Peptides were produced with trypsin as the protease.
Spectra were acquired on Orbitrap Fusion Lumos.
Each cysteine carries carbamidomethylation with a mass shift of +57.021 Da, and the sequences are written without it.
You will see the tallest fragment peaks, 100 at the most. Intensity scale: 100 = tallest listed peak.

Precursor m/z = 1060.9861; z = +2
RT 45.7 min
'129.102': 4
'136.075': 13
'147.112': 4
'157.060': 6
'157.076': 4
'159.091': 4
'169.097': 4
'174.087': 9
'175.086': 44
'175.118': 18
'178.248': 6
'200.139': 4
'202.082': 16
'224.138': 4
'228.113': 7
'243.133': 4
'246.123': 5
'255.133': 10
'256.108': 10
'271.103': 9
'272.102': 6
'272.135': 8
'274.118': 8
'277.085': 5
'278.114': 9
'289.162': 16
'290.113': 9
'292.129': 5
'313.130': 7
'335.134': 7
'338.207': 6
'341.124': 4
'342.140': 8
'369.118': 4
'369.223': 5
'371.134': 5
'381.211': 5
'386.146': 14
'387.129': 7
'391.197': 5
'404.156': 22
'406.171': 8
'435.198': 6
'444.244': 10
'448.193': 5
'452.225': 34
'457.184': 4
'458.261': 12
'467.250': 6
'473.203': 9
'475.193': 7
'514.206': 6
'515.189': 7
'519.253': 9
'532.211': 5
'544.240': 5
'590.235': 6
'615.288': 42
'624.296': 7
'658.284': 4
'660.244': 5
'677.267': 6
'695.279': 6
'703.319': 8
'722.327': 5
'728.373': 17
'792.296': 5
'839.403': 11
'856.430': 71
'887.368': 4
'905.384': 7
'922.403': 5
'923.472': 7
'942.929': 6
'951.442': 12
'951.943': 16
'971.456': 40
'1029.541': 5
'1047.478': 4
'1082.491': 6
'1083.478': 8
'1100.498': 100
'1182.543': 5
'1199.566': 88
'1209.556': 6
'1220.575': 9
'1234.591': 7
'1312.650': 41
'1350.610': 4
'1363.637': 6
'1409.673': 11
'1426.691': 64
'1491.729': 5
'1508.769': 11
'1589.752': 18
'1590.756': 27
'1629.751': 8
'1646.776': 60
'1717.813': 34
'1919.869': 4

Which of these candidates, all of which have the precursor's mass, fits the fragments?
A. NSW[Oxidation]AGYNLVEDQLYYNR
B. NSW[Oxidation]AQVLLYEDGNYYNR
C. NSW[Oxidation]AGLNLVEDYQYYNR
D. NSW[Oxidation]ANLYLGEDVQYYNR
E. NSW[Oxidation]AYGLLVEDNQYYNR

A

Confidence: 90%
Fragment annotation: 175.118 y1 +R, 289.162 y2 +N, 452.225 y3 +Y, 615.288 y4 +Y, 728.373 y5 +L, 856.430 y6 +Q, 971.456 y7 +D, 1100.498 y8 +E, 1199.566 y9 +V, 1312.650 y10 +L, 1426.691 y11 +N, 1589.752 y12 +Y, 1646.776 y13 +G, 1717.813 y14 +A, 202.082 b2 +NS, 404.156 b3 +W[Oxidation], 475.193 b4 +A, 532.211 b5 +G, 695.279 b6 +Y, 922.403 b8 +NL, 272.135 y2-17, 435.198 y3-17, 839.403 y6-17, 1082.491 y8-18, 1083.478 y8-17, 1182.543 y9-17, 1409.673 y11-17, 1629.751 y13-17, 951.442 y15-18^2, 951.943 y15-17^2, 386.146 b3-18, 387.129 b3-17, 457.184 b4-18, 514.206 b5-18, 515.189 b5-17, 677.267 b6-18, 792.296 b7-17, 905.384 b8-17, 174.087 a2, 246.123 int. W[Oxidation]A-28, 272.102 int. SW[Oxidation]-18, 274.118 int. W[Oxidation]A, 278.114 int. YN, 290.113 int. SW[Oxidation], 292.129 int. AGY, 335.134 int. GYN, 391.197 int. YNL, 406.171 int. AGYN, 136.075 Y immonium, 159.091 W immonium, 1590.756 y12 iso1